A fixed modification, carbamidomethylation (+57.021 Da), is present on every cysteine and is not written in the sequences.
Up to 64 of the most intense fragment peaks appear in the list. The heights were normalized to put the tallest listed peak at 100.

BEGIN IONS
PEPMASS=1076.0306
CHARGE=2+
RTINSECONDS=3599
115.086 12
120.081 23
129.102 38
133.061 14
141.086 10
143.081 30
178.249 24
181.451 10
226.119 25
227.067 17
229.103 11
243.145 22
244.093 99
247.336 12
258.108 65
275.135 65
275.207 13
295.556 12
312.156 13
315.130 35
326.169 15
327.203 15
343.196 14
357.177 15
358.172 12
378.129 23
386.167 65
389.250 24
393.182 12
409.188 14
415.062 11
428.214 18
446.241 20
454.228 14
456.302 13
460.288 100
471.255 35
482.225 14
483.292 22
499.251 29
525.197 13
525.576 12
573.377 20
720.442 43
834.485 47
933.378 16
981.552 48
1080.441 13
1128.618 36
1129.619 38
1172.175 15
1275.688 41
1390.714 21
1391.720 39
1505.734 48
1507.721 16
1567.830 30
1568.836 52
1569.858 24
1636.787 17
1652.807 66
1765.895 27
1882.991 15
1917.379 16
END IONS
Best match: AADQLFDDFFFNFIANKK [0.99]
PTMs: none; Elemental formula: C103H143N23O28; Monoisotopic mass: 2150.0473 Da; Intensity explained: 66%; Cleavages seen: 15 of 17; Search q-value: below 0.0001; Residues whose order the peaks leave open: none
Annotation: a_2 at 115.09 | immonium F at 120.08 | y_1-H2O at 129.10 | b_2 at 143.08 | int(NK) at 243.15 | int(DQ) at 244.09 | b_3 at 258.11 | y_2 at 275.21 | int(ADQ) at 315.13 | int(DQL) at 357.18 | a_4 at 358.17 | int(FDD) at 378.13 | b_4 at 386.17 | y_3 at 389.25 | int(FFN) at 409.19 | int(ADQL) at 428.21 | int(NFIA) at 446.24 | y_4 at 460.29 | a_5 at 471.26 | b_5-NH3 at 482.23 | b_5 at 499.25 | int(FDDF) at 525.20 | y_5 at 573.38 | y_6 at 720.44 | y_7 at 834.49 | y_8 at 981.55 | y_9 at 1128.62 | y_9 iso1 at 1129.62 | y_10 at 1275.69 | y_11 at 1390.71 | y_12 at 1505.73 | y_13 at 1652.81 | y_14 at 1765.90

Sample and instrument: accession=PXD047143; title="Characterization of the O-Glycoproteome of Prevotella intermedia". Origin (species): Prevotella intermedia ATCC 25611 = DSM 20706. Digested with trypsin. Instrument | Orbitrap Fusion Lumos.